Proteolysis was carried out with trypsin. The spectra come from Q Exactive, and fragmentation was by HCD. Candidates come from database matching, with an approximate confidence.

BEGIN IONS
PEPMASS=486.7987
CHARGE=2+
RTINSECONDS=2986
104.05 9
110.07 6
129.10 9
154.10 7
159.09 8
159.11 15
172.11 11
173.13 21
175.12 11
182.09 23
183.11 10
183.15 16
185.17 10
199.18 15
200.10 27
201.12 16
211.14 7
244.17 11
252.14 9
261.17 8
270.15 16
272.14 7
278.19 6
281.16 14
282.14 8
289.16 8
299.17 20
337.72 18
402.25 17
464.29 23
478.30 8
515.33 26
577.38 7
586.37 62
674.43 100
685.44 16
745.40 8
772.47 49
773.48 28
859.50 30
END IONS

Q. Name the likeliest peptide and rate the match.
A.
* QAVPISVPR[Label:13C(6)], probability 0.90

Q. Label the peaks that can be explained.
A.
y2: 278.19
y4: 464.29
y5: 577.38
y6: 674.43
y6^2+: 337.72
b2: 200.10
b3: 299.17
y2-NH3: 261.17
b2-H2O: 182.09
b3-H2O: 281.16
b3-NH3: 282.14
a2: 172.11

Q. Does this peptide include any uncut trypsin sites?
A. Zero missed sites.